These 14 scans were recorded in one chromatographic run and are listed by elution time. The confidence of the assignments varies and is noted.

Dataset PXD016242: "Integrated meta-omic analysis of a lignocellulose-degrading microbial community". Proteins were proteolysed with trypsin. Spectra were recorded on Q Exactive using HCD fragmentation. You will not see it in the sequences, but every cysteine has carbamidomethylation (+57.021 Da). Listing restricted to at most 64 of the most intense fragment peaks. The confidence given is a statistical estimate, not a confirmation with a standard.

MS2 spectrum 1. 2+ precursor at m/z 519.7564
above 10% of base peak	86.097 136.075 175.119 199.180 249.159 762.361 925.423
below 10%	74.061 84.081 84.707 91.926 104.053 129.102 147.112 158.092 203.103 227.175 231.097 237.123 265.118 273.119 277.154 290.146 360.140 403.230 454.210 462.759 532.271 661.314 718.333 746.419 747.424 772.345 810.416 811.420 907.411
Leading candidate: IYTEEIDR
Est. probability: 99%
Modified residues: none
Cleavages seen: 7 of 7
Neutral mass: 1037.498 Da
Annotation: 86.097 = immonium L/I | 136.075 = immonium Y | 762.361 = y6 | 249.159 = a2 | 175.119 = y1 | 925.423 = y7 | 661.314 = y5 | 532.271 = y4 | 277.154 = b2 | 403.230 = y3 | 454.210 = y7-H2O²⁺ | 231.097 = int. TE | 907.411 = y7-H2O | 203.103 = int. TE-CO | 360.140 = int. TEE | 273.119 = y2-NH3 | 290.146 = y2 | 237.123 = int. YT-CO | 74.061 = immonium T | 265.118 = int. YT | 158.092 = y1-NH3

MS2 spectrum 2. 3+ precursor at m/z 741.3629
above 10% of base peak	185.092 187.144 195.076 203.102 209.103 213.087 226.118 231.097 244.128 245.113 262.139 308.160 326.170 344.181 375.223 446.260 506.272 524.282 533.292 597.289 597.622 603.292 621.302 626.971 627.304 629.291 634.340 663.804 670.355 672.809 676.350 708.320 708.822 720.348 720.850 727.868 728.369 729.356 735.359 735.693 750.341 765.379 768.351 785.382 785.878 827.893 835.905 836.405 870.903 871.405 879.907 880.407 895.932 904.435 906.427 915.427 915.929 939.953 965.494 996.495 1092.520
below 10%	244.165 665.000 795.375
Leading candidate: ETIAHTDDRFASIMTSALDK
Est. probability: 99%
Modified residues: none
Cleavages seen: 15 of 19
Neutral mass: 2221.067 Da
Annotation: 262.139 = y2 | 213.087 = b2-H2O | 836.405 = y15²⁺+i | 735.693 = parent-NH3³⁺ | 904.435 = y16²⁺ | 939.953 = y17²⁺ | 835.905 = y15²⁺ | 728.369 = y13²⁺+i | 326.170 = b3-H2O | 727.868 = y13²⁺ | 231.097 = b2 | 735.359 = parent-H2O³⁺ | 375.223 = y3 | 729.356 = b13²⁺ | 627.304 = y17³⁺+i | 203.102 = a2 | 209.103 = int. AH | 634.340 = y6 | 880.407 = b16-NH3²⁺ | 344.181 = b3 | 765.379 = y7 | 720.850 = b13-H2O²⁺+i | 670.355 = y12²⁺ | 446.260 = y4 | 785.878 = y14²⁺+i | 672.809 = b12²⁺ | 915.929 = b17-H2O²⁺+i | 663.804 = b12-H2O²⁺ | 720.348 = b13-H2O²⁺ | 879.907 = b16-H2O²⁺ | 533.292 = y5 | 244.128 = y2-H2O | 785.382 = y14²⁺ | 996.495 = y18²⁺ | 915.427 = b17-H2O²⁺ | 965.494 = y9 | 750.341 = b7-H2O | 626.971 = y17³⁺ | 768.351 = b7 | 245.113 = y2-NH3 | 629.291 = b11²⁺

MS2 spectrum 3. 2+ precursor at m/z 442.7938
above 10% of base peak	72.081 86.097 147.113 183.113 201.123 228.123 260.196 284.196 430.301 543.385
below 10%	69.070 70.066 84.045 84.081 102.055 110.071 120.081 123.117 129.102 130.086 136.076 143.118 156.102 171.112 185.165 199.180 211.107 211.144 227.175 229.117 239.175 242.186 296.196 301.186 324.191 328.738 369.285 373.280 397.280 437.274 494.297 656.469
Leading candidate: K(+42.01)LIDIIK
Est. probability: 50%
Runners-up: (+42.01)-KLIDIIK (prob. 40%)
Neutral mass: 883.573 Da
Annotation for the first candidate: 86.097 = immonium L/I | 201.123 = int. ID-CO | 147.113 = y1 | 284.196 = b2 | 260.196 = y2 | 129.102 = y1-H2O | 199.180 = int. LI-CO | 229.117 = int. ID | 369.285 = a3 | 130.086 = y1-NH3 | 84.081 = immonium K-NH3 | 143.118 = a1 | 397.280 = b3 | 227.175 = int. LI | 373.280 = y3 | 242.186 = y2-H2O | 494.297 = b4-H2O

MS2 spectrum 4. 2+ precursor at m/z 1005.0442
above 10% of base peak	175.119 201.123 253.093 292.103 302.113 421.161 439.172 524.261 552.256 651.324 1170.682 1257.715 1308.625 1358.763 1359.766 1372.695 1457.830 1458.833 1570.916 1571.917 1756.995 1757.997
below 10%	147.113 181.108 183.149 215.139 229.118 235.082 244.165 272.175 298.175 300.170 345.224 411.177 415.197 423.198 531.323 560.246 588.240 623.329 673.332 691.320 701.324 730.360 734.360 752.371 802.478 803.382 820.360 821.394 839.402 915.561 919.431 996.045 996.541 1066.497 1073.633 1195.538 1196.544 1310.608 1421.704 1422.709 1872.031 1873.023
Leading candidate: HDWIVTSPGTISALSVAVR
Est. probability: 99%
Modified residues: none
Cleavages seen: 13 of 18
Neutral mass: 2008.074 Da
Annotation: 253.093 = b2 | 1170.682 = y12 | 439.172 = b3 | 1359.766 = y14+i | 1358.763 = y14 | 1458.833 = y15+i | 552.256 = b4 | 1457.830 = y15 | 1257.715 = y13 | 421.161 = b3-H2O | 651.324 = b5 | 1757.997 = y17+i | 1571.917 = y16+i | 524.261 = a4 | 1570.916 = y16 | 175.119 = y1 | 1756.995 = y17 | 302.113 = int. DW | 201.123 = int. VT | 734.360 = b6-H2O | 996.541 = parent-H2O²⁺+i | 415.197 = int. DWI | 1873.023 = y18+i | 802.478 = y8 | 839.402 = b7 | 821.394 = b7-H2O | 623.329 = a5 | 752.371 = b6 | 235.082 = b2-H2O | 1073.633 = y11 | 300.170 = int. WI | 996.045 = parent-H2O²⁺ | 272.175 = int. WI-CO | 1872.031 = y18 | 345.224 = y3 | 411.177 = a3 | 215.139 = int. TI | 531.323 = y5 | 915.561 = y9

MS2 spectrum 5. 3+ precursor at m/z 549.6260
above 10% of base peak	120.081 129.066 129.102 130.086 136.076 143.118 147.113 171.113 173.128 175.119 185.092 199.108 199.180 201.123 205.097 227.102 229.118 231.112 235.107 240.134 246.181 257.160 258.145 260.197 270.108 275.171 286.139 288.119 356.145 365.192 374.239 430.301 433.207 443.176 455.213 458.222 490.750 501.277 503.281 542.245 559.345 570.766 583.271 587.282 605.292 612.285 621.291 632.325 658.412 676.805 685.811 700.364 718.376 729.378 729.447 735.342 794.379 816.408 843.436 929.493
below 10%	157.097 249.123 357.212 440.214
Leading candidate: FGLDTAILSPEEVQK
Est. probability: 99%
Modified residues: none
Cleavages seen: 11 of 14
Neutral mass: 1645.856 Da
Annotation: 120.081 = immonium F | 729.378 = y6 | 365.192 = y6²⁺ | 816.408 = y7 | 147.113 = y1 | 356.145 = int. PEE | 129.102 = y1-H2O | 605.292 = b6 | 433.207 = b4 | 130.086 = y1-NH3 | 258.145 = y2-NH3 | 143.118 = int. GL-CO | 503.281 = y4 | 201.123 = int. LS | 275.171 = y2 | 587.282 = b6-H2O | 455.213 = int. PEEV | 227.102 = int. PE | 632.325 = y5 | 171.113 = int. GL | 718.376 = b7 | 173.128 = int. LS-CO | 374.239 = y3 | 929.493 = y8 | 270.108 = int. DTA-H2O | 205.097 = b2 | 257.160 = y2-H2O | 443.176 = int. SPEE | 700.364 = b7-H2O | 286.139 = int. GLD | 199.108 = int. PE-CO | 229.118 = int. LD | 583.271 = int. PEEVQ | 288.119 = int. DTA | 185.092 = int. SP | 157.097 = int. SP-CO | 357.212 = y3-NH3

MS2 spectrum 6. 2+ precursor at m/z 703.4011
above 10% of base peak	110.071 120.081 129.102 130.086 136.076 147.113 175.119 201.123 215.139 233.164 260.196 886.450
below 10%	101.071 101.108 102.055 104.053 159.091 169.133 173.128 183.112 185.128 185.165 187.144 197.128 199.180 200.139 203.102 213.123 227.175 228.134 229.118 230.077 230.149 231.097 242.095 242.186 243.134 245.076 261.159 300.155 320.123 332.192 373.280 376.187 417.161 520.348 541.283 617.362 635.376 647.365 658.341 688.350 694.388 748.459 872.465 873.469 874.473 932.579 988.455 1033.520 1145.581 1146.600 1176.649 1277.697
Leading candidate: KTEDALIDFLLK
Est. probability: 99%
Modified residues: none
Cleavages seen: 9 of 11
Neutral mass: 1404.788 Da
Annotation: 129.102 = y1-H2O | 120.081 = immonium F | 147.113 = y1 | 130.086 = y1-NH3 | 260.196 = y2 | 886.450 = b8 | 520.348 = y4 | 102.055 = immonium E | 1033.520 = b9 | 101.108 = a1 | 1277.697 = y11 | 376.187 = int. IDF | 1176.649 = y10 | 1146.600 = b10 | 417.161 = int. TEDA | 635.376 = y5 | 694.388 = parent-H2O²⁺ | 658.341 = b6 | 242.186 = y2-H2O | 748.459 = y6 | 617.362 = y5-H2O | 373.280 = y3 | 932.579 = y8 | 230.149 = b2 | 213.123 = b2-NH3 | 300.155 = int. DAL

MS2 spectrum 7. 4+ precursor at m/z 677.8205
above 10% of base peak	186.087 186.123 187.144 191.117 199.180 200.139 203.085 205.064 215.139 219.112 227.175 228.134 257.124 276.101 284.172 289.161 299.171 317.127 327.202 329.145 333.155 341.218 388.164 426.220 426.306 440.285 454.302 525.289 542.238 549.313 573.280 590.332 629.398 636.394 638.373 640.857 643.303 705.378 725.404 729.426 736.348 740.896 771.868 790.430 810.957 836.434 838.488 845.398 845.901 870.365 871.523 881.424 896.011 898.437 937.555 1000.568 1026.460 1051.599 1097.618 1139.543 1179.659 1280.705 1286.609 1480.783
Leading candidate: MANAATIAGM(+15.99)AFANAFLGVCHSMAHK
Est. probability: 90%
Modified residues: oxidation on M10
Cleavages seen: 12 of 25
Neutral mass: 2707.253 Da
Annotation: 1026.460 = y9 | 1139.543 = y10 | 771.868 = y14²⁺ | 317.127 = b3 | 870.365 = y7 | 845.901 = y15²⁺+i | 736.348 = y13²⁺ | 203.085 = b2 | 542.238 = b6-H2O | 1286.609 = y11 | 573.280 = y5 | 388.164 = b4 | 845.398 = y15²⁺ | 284.172 = y2

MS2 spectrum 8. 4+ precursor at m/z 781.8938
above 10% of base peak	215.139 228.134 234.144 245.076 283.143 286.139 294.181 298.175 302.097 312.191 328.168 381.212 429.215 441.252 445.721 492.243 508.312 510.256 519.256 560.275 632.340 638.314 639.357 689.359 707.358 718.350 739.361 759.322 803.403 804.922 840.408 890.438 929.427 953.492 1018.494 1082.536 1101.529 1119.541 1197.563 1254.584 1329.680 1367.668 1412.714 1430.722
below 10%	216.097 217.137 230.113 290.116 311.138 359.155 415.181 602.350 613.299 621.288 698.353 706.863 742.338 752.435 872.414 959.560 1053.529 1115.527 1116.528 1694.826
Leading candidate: KAGFDLGNSQTPITPVMIGDEITTQEFSK
Est. probability: 99%
Modified residues: none
Cleavages seen: 20 of 28
Neutral mass: 3123.546 Da
Annotation: 840.408 = y7 | 739.361 = y6 | 312.191 = int. TPI | 1119.541 = b11 | 1254.584 = y11 | 953.492 = y8 | 328.168 = int. PVM | 381.212 = y3 | 234.144 = y2 | 510.256 = y4 | 638.314 = y5 | 215.139 = int. IT | 803.403 = b8 | 1018.494 = b10 | 294.181 = int. TPI-H2O | 302.097 = int. GDE | 560.275 = b11²⁺ | 632.340 = b6 | 298.175 = int. TPV | 804.922 = b16-H2O²⁺ | 639.357 = int. PITPVM | 1430.722 = b14 | 707.358 = b14-NH3²⁺ | 286.139 = int. DLG | 1367.668 = y12 | 441.252 = int. PVMI | 508.312 = int. PITPV | 519.256 = b5 | 890.438 = b9 | 429.215 = int. TPVM | 1082.536 = y9 | 1101.529 = b11-H2O | 245.076 = int. DE | 1329.680 = b13 | 445.721 = b9²⁺ | 689.359 = b7 | 1412.714 = b14-H2O | 1197.563 = y10 | 492.243 = y4-H2O | 1694.826 = y15 | 706.863 = b14-H2O²⁺ | 230.113 = int. QT | 613.299 = int. PVMIGD | 216.097 = int. SQ | 359.155 = int. TQE | 621.288 = y5-NH3 | 415.181 = int. IGDE

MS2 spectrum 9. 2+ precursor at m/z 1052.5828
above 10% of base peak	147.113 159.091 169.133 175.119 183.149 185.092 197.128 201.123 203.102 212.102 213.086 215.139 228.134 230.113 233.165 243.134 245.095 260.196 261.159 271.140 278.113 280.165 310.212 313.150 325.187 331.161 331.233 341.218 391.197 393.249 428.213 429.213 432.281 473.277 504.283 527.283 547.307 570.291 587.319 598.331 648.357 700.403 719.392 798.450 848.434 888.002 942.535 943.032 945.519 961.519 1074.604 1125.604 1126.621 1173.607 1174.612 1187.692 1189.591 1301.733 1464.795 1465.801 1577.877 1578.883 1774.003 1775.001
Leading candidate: TTQPVLYNILLEATDTALK
Est. probability: 99%
Modified residues: none
Cleavages seen: 17 of 18
Neutral mass: 2103.151 Da
Annotation: 1775.001 = y16+i | 1465.801 = y13+i | 1074.604 = y10 | 197.128 = int. PV | 185.092 = b2-H2O | 1464.795 = y13 | 313.150 = b3-H2O | 169.133 = int. PV-CO | 1301.733 = y12 | 961.519 = y9 | 310.212 = int. PVL | 719.392 = y7 | 1578.883 = y14+i | 848.434 = y8 | 1774.003 = y16 | 1577.877 = y14 | 432.281 = y4 | 943.032 = y17-H2O²⁺+i | 1187.692 = y11 | 700.403 = int. PVLYNI | 391.197 = int. LYN | 325.187 = int. QPV | 341.218 = int. NIL | 587.319 = int. PVLYN | 147.113 = y1 | 648.357 = y6 | 331.161 = b3 | 215.139 = int. LE-CO | 547.307 = y5 | 260.196 = y2 | 212.102 = int. TQ-H2O | 473.277 = int. PVLY | 1126.621 = b10-NH3 | 504.283 = int. LYNI | 228.134 = int. NI | 942.535 = y17-H2O²⁺ | 428.213 = b4 | 278.113 = int. YN | 203.102 = b2 | 331.233 = y3 | 527.283 = b5 | 230.113 = int. TQ | 243.134 = int. LE

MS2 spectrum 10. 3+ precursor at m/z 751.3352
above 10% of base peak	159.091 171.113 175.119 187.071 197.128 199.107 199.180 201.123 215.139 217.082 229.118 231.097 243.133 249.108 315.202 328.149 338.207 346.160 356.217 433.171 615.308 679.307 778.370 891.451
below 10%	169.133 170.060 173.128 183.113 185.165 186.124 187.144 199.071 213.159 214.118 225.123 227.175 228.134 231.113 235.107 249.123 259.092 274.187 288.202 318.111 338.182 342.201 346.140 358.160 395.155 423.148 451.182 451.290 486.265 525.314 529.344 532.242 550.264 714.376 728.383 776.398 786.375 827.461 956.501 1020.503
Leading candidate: EILIDSGYYSESDFTWPTE
Est. probability: 90%
Modified residues: none
Cleavages seen: 7 of 18
Neutral mass: 2250.984 Da
Annotation: 346.160 = y3 | 159.091 = immonium W | 215.139 = a2 | 243.133 = b2 | 199.107 = int. PT | 249.108 = y2 | 356.217 = b3 | 171.113 = int. PT-CO | 328.149 = y3-H2O | 201.123 = int. ID-CO | 891.451 = b8 | 338.207 = b3-H2O | 199.180 = int. IL-CO | 229.118 = int. ID | 217.082 = int. SE | 231.097 = y2-H2O | 532.242 = y4 | 199.071 = int. SE-H2O | 342.201 = int. LID | 227.175 = int. IL | 451.290 = b4-H2O | 231.113 = int. FT-H2O | 423.148 = int. DSGY | 728.383 = b7 | 249.123 = int. FT | 225.123 = b2-H2O | 451.182 = int. SDFT

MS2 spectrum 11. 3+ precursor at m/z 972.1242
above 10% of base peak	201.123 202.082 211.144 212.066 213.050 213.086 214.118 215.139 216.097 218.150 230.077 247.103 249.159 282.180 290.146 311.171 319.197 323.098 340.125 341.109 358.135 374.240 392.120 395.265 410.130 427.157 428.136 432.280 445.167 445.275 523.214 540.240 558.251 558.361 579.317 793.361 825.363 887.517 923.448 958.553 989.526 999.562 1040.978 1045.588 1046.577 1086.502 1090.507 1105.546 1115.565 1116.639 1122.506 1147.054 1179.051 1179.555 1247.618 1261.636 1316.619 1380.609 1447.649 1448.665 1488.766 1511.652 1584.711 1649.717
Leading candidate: DNQSIIYATFLHMFM(+15.99)YNTEM(+15.99)LTAK
Est. probability: 98%
Modified residues: oxidation on M15 and oxidation on M20
Cleavages seen: 14 of 23
Neutral mass: 2913.351 Da
Annotation: 427.157 = b4-H2O | 230.077 = b2 | 358.135 = b3 | 540.240 = b5-H2O | 1179.555 = y19²⁺+i | 445.167 = b4 | 341.109 = b3-NH3 | 319.197 = y3 | 201.123 = y2-NH3 | 1090.507 = y18-CH4SO²⁺ | 1147.054 = y19-CH4SO²⁺ | 1584.711 = y13-CH4SO | 428.136 = b4-NH3 | 1448.665 = y12-CH4SO+i | 218.150 = y2 | 1447.649 = y12-CH4SO | 1316.619 = y11-CH4SO | 212.066 = b2-H2O | 1179.051 = y19²⁺ | 1086.502 = y9 | 1380.609 = y11 | 216.097 = int. QS | 558.251 = b5 | 923.448 = y8 | 1511.652 = y12 | 213.050 = b2-NH3 | 579.317 = y5 | 432.280 = y4 | 1040.978 = y17²⁺ | 215.139 = int. LT | 340.125 = b3-H2O | 1122.506 = y18²⁺ | 202.082 = a2

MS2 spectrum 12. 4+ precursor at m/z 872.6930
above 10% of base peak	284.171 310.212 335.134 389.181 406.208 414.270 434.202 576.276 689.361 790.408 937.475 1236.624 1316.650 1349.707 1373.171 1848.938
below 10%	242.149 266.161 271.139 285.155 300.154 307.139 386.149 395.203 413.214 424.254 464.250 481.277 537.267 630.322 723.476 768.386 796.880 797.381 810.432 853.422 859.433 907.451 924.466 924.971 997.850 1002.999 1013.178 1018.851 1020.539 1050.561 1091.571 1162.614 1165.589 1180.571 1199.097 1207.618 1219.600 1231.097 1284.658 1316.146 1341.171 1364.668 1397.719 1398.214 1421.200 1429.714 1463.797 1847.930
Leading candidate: YGNVPVINGLTDLM(+15.99)HPCQILADLFTIYEHK
Est. probability: 99%
Modified residues: oxidation on M14
Cleavages seen: 18 of 29
Neutral mass: 3486.743 Da
Annotation: 335.134 = b3 | 406.208 = a4 | 434.202 = b4 | 576.276 = y4 | 790.408 = y6 | 284.171 = y2 | 937.475 = y7 | 1236.624 = y10 | 310.212 = int. PVI | 1848.938 = y15+i | 1316.650 = y22²⁺+i | 689.361 = y5 | 1349.707 = y11 | 1373.171 = y23²⁺ | 1847.930 = y15 | 1050.561 = y8 | 1165.589 = y9 | 1429.714 = y24²⁺ | 266.161 = y2-H2O | 424.254 = int. PVIN | 1231.097 = y20²⁺ | 285.155 = int. ING | 1398.214 = y24-CH4SO²⁺+i | 300.154 = int. LAD | 1018.851 = y26³⁺ | 413.214 = y3 | 1341.171 = y23-CH4SO²⁺ | 481.277 = int. PVING | 1316.146 = y22²⁺ | 924.971 = y15²⁺+i | 271.139 = int. GNV | 395.203 = y3-H2O | 307.139 = a3 | 386.149 = int. PCQ | 1219.600 = b22²⁺ | 924.466 = y15²⁺ | 1199.097 = y20-CH4SO²⁺ | 1180.571 = y19²⁺ | 242.149 = int. QI | 630.322 = b6 | 1397.719 = y24-CH4SO²⁺ | 1421.200 = y24-NH3²⁺ | 1364.668 = y23-NH3²⁺

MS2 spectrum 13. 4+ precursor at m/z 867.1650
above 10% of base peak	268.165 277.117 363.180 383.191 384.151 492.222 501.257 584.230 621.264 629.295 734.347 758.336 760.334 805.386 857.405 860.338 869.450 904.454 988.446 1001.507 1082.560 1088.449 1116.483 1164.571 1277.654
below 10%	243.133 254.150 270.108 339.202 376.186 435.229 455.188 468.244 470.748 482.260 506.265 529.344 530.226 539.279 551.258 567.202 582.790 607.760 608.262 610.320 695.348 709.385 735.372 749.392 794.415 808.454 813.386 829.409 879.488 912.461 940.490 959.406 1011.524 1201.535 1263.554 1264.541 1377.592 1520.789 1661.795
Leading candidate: LDPGVEM(+15.99)VMPGDNAEFEVELIYPVALEEGMR
Est. probability: 90%
Modified residues: oxidation on M7
Cleavages seen: 14 of 30
Neutral mass: 3464.631 Da
Annotation: 1001.507 = y9 | 1164.571 = y10 | 988.446 = b9 | 857.405 = b8 | 805.386 = y7 | 501.257 = y9²⁺ | 584.230 = int. PGDNAE | 904.454 = y8 | 629.295 = int. PGVEM(+15.99)V | 734.347 = y6 | 277.117 = int. EF | 363.180 = y3 | 621.264 = y5 | 492.222 = y4 | 384.151 = int. PGDN | 1277.654 = y11 | 383.191 = b4 | 268.165 = int. PVA | 758.336 = b7 | 582.790 = y10²⁺ | 455.188 = int. PGDNA | 270.108 = int. DPG | 482.260 = b5 | 530.226 = int. PGVEM(+15.99) | 243.133 = int. EL | 829.409 = a8 | 254.150 = int. PGV | 376.186 = int. FEV

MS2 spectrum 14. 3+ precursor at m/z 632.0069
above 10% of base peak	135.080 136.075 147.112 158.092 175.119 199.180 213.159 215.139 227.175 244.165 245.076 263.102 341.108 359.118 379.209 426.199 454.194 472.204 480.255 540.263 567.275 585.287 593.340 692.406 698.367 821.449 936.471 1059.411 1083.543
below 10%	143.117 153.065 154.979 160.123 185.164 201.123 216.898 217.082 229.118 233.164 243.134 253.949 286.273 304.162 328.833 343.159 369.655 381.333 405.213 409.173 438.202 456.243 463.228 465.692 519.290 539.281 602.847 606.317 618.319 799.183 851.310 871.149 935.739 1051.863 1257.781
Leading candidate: ENDIILIFDEVITGFR
Est. probability: 45%
Runners-up: ENDILLIFDEVITGFR (prob. 45%)
Neutral mass: 1892.999 Da
Annotation for the first candidate: 593.340 = y5 | 480.255 = y4 | 175.119 = y1 | 379.209 = y3 | 472.204 = b4 | 263.102 = int. FD | 692.406 = y6 | 341.108 = b3-H2O | 454.194 = b4-H2O | 585.287 = b5 | 821.449 = y7 | 1083.543 = y9 | 158.092 = y1-NH3 | 245.076 = int. DE | 227.175 = int. II | 213.159 = int. VI | 567.275 = b5-H2O | 698.367 = b6 | 936.471 = y8 | 215.139 = int. IT | 359.118 = b3 | 199.180 = int. II-CO | 201.123 = int. DI-CO | 456.243 = int. NDII | 229.118 = int. DI | 463.228 = y4-NH3 | 343.159 = int. NDI | 217.082 = int. DE-CO | 185.164 = int. VI-CO